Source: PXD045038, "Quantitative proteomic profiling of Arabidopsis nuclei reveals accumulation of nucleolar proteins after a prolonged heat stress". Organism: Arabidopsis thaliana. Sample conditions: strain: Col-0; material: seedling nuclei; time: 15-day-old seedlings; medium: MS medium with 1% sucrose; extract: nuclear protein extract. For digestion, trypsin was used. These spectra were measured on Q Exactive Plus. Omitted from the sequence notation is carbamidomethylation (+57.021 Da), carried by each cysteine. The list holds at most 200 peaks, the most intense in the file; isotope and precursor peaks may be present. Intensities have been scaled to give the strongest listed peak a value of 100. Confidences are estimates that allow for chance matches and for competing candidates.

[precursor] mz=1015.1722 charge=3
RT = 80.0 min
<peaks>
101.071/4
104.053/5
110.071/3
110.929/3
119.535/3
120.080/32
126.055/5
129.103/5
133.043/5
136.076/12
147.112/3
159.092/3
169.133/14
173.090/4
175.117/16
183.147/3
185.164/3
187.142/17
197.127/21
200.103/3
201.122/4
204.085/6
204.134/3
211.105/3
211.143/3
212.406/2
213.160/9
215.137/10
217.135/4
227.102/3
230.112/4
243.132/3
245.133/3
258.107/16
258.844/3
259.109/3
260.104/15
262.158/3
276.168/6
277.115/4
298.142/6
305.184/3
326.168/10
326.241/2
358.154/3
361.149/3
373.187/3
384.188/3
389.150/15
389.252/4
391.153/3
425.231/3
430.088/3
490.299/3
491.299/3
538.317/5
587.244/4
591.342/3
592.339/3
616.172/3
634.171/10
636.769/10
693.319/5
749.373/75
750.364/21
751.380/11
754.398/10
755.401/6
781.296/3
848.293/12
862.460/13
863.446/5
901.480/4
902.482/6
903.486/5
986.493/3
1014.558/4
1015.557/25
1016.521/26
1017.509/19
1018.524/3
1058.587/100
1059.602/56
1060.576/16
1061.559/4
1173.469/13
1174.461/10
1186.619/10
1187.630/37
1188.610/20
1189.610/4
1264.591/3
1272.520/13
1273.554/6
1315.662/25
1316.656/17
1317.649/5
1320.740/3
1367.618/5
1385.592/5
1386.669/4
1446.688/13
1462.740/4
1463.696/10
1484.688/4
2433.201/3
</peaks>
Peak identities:
101.071: imm Q
104.053: imm M
120.080: imm F
133.043: imm C(cam)
175.117: y1
183.147: PI-CO internal
185.164: VL-CO internal
187.142: a2
197.127: b2-H2O
211.143: PI internal
213.160: VL internal
215.137: b2
227.102: EP internal
230.112: QE-CO internal
258.107: QE internal
259.109: QE internal 13C
260.104: MQ internal
326.168: DPI internal
326.241: LVI internal
373.187: IMQ internal
389.150: MQE internal
749.373: y6
848.293: b7
862.460: y7
1058.587: y9
1173.469: b10
1187.630: y10
1272.520: b11
1315.662: y11
1316.656: y11 13C
1317.649: y11 13C2
1367.618: b12-H2O
1385.592: b12
1446.688: y12
1462.740: y25-H2O++
1484.688: b13
Best hit: TLCEDNDPIDVLVIMQEPVLPGCFLR (prob. 0.85); or TLCEDNDPLDVLVLMQEPVLPGCFLR (prob. 0.05)
I/L variants: identical fragment masses.
PTMs: only the fixed ones
Molecular formula: C133H215N33O42S3
Matched intensity: 53%
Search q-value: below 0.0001